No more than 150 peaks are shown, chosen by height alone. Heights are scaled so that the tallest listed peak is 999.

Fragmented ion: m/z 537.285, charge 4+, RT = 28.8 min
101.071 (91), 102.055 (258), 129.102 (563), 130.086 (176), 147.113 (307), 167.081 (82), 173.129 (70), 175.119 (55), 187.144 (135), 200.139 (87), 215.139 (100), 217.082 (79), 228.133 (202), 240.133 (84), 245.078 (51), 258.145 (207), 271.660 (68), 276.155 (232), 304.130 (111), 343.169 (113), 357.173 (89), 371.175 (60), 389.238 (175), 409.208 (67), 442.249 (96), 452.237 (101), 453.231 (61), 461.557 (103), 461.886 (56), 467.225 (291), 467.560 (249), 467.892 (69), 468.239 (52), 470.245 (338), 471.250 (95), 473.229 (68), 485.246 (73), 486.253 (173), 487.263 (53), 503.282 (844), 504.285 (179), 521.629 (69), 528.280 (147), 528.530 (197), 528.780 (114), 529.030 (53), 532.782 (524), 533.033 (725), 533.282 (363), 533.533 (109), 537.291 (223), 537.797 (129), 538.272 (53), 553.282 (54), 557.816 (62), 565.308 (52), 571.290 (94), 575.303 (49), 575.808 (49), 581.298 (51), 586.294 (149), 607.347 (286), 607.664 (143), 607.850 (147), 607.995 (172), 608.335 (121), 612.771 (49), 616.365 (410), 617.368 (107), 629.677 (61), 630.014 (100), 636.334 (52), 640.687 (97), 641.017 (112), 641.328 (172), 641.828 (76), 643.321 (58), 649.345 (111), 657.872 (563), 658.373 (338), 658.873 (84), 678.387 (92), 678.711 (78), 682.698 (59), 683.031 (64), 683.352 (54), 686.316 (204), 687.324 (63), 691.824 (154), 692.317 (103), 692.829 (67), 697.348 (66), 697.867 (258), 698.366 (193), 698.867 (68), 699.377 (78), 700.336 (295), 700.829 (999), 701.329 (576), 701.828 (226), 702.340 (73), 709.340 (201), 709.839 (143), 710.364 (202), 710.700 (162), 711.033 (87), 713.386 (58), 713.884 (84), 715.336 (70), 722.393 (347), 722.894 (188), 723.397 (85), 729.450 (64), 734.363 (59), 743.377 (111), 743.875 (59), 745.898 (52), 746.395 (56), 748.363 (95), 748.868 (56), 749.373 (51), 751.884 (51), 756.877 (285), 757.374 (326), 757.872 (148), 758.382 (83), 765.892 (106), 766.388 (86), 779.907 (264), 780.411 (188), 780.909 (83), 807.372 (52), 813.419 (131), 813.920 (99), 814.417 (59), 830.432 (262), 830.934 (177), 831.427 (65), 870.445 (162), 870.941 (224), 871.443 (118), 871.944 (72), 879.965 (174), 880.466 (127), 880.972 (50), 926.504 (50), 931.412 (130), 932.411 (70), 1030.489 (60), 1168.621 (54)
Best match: QMKVTDETVRNDLINLEK
How sure: 99%
Other candidates: -
Mods: none
Elemental formula: C90H156N26O32S
Explained intensity: 67%
Backbone bonds with an ion: 14 of 17
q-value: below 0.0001
Protein's organism: Akkermansia muciniphila
Stretches of unproven order: Q1-M2, R10-D12
Peaks accounted for:
101.071: a1
102.055: immonium E
129.102: y1-H2O
130.086: y1-NH3
147.113: y1
200.139: internal-IN-CO
217.082: internal-TD
228.133: internal-IN
245.078: internal-DE
258.145: y2-H2O
276.155: y2
343.169: b6-H2O 2+
371.175: b3-NH3
389.238: y3
467.225: b8 2+
470.245: b4-NH3
471.250: b4-NH3 M+1
473.229: b12 3+
485.246: internal-VRND
486.253: y4-NH3
503.282: y4
504.285: y4 M+1
532.782: p-H2O 4+
533.033: p-NH3 4+
533.282: p-NH3 4+ M+1
533.533: p-NH3 4+ M+2
557.816: y9 2+
571.290: b5-NH3
586.294: b10-NH3 2+
607.347: y10 2+
607.850: y10 2+ M+1
616.365: y5
617.368: y5 M+1
629.677: y16 3+
630.014: y16 3+ M+1
657.872: y11 2+
658.373: y11 2+ M+1
658.873: y11 2+ M+2
686.316: b6-NH3
687.324: b6-NH3 M+1
700.336: b12-H2O 2+
700.829: b12-NH3 2+
701.329: b12-NH3 2+ M+1
701.828: b12-NH3 2+ M+2
709.340: b12 2+
709.839: b12 2+ M+1
713.386: y12-H2O 2+
713.884: y12-NH3 2+
722.393: y12 2+
722.894: y12 2+ M+1
723.397: y12 2+ M+2
729.450: y6
756.877: b13-H2O 2+
757.374: b13-NH3 2+
757.872: b13-NH3 2+ M+1
779.907: y13 2+
780.411: y13 2+ M+1
780.909: y13 2+ M+2
813.419: b14-H2O 2+
813.920: b14-H2O 2+ M+1
814.417: b14-H2O 2+ M+2
830.432: y14 2+
830.934: y14 2+ M+1
870.445: b15-H2O 2+
870.941: b15-H2O 2+ M+1
871.443: b15-H2O 2+ M+2
871.944: b15-H2O 2+ M+3
879.965: y15 2+
880.466: y15 2+ M+1
880.972: y15 2+ M+2

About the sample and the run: The sample derives from Akkermansia muciniphila ATCC BAA-835. Sample conditions: strain: MucT (ATCC BAA-835); material: cells; medium: basal medium; treatment: vehicle control; time: 21 h. Peptides were produced with trypsin as the protease. Spectra were acquired by HCD fragmentation; the instrument was Orbitrap Exploris 480.